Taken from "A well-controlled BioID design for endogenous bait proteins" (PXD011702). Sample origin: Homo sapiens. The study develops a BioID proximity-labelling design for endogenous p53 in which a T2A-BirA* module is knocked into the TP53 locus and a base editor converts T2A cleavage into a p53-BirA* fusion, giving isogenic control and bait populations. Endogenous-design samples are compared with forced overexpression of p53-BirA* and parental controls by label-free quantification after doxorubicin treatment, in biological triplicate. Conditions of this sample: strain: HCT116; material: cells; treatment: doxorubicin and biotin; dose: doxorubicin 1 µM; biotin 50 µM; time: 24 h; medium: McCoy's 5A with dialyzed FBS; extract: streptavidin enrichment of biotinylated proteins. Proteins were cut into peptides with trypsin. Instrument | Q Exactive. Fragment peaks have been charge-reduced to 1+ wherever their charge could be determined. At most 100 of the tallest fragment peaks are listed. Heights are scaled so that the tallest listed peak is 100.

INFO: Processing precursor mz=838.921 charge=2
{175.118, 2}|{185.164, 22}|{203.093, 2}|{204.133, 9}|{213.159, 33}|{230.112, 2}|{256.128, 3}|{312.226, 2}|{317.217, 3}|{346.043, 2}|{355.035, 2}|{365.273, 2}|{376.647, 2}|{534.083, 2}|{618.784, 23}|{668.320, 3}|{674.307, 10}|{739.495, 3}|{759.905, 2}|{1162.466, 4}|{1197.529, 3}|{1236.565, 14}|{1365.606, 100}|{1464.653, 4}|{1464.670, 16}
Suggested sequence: LVVPASQC(gsh)GSLIGK, unlikely
Fragment ions:
185.164 a2
204.133 y2
213.159 b2
256.128 internal PAS
312.226 b3
317.217 y3
674.307 y11-H2O++
1197.529 y9
1365.606 y11
1464.670 y12